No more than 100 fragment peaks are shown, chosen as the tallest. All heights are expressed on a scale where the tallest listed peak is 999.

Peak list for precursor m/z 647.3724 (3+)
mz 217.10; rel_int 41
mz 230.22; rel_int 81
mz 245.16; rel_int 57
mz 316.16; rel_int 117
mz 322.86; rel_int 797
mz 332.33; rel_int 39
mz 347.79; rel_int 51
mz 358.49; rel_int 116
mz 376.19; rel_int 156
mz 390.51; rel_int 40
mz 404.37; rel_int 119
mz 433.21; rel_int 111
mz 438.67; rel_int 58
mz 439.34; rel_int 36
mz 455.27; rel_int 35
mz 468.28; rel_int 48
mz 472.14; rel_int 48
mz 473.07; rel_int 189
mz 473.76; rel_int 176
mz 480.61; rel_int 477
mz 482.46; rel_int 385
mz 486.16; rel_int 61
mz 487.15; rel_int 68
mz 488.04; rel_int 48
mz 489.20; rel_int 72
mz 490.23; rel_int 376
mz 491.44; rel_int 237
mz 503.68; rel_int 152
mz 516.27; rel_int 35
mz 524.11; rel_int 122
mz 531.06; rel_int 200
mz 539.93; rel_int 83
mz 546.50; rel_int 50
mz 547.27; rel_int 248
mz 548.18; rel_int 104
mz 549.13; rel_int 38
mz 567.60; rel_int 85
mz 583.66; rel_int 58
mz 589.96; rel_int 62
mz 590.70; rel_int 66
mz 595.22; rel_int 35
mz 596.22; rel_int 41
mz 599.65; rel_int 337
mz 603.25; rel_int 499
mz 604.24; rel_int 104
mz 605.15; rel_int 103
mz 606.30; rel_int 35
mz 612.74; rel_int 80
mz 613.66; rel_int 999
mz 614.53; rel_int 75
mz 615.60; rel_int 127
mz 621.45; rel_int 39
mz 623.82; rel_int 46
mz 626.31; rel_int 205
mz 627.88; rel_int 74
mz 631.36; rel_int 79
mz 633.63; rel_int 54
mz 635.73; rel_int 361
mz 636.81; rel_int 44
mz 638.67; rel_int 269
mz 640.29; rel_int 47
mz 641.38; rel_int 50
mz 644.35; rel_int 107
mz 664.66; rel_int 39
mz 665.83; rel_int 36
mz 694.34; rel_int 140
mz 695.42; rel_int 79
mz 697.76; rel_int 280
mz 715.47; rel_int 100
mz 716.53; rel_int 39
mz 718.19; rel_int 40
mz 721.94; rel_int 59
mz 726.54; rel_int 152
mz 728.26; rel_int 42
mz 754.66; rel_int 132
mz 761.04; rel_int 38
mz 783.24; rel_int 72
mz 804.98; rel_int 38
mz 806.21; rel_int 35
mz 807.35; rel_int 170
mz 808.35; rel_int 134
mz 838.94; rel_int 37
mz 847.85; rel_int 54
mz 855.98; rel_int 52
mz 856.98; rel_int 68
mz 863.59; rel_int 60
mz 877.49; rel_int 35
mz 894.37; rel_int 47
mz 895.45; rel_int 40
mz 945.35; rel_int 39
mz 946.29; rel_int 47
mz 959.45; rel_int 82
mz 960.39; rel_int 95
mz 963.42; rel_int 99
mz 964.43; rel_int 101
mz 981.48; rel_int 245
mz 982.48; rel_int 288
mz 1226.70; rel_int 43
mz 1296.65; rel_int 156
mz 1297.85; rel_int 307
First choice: (+229.16)-HDLVISSPFAPGGGK(+229.16)
Confidence in the match: 99%
Close rivals: none
Error: +1.1 ppm
Explained intensity: 47%
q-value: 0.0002
Source protein: Phosphatidylinositol-glycan-specific phospholipase D (Gpld1, Q8VCU2)
Protein positions: 528-542
Stretches of unproven order: H1-L3
Fragment assignments:
* 376.19 = y1
* 433.21 = y2
* 217.10 = y2^2
* 490.23 = y3
* 547.27 = y4
* 644.35 = y5
* 322.86 = y5^2
* 715.47 = y6
* 959.45 = y8
* 480.61 = y8^2
* 524.11 = y9^2
* 567.60 = y10^2
* 623.82 = y11^2
* 595.22 = b3
* 694.34 = b4
* 807.35 = b5
* 404.37 = b5^2
* 894.37 = b6
* 981.48 = b7
* 539.93 = b8^2
* 613.66 = b9^2
* 1296.65 = b10
* 697.76 = b11^2
* 754.66 = b13^2
* 626.31 = y5-18
* 482.46 = b7-18^2
* 548.18 = y4+i
* 695.42 = b4+i
* 716.53 = y6+i

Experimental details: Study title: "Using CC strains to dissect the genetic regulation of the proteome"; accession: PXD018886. Species of origin: Mus musculus. Experimental condition: material: liver; strain: Collaborative Cross inbred strains (mixed); mixed: 10 Collaborative Cross mice of both sexes plus pooled reference channel. The peptides result from digestion with trypsin. These are CID spectra acquired on Orbitrap Fusion Lumos. MS2 resolution: low (0.5 m/z tolerance).